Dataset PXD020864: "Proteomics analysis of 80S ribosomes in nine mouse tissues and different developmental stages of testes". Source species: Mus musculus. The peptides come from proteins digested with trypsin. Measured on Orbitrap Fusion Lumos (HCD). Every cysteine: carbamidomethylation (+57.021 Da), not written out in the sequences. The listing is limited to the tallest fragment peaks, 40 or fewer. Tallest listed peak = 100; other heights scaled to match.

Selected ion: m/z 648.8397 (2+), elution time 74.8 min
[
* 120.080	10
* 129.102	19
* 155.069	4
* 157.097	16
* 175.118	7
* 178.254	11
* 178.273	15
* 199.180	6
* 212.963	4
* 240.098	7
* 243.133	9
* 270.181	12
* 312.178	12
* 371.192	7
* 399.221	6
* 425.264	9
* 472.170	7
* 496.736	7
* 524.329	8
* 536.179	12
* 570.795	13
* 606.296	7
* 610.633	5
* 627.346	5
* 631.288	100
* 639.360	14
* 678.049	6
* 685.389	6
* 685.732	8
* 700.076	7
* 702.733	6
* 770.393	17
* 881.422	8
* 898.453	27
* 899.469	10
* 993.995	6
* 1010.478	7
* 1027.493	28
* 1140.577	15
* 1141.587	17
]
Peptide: [Carbamyl]-ILEQMDVIHR 85%
Modified residues: carbamylation on the N-terminus
Share of listed intensity explained: 50%
Bonds covered: 9 of 9
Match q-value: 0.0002
Species: Mus musculus
Observed mass: 1295.665 Da
Residues whose order the peaks leave open: none
Annotated peaks: a(1) 129.102; b(1) 157.097; y(1) 175.118; LE internal 243.133; b(2) 270.181; y(2) 312.178; LEQ internal 371.192; b(3) 399.221; y(3) 425.264; y(4) 524.329; y(9)++ 570.795; y(5) 639.360; y(6) 770.393; y(7)-NH3 881.422; y(7) 898.453; y(8)-NH3 1010.478; y(8) 1027.493; y(9) 1140.577; y(9) isotope 1141.587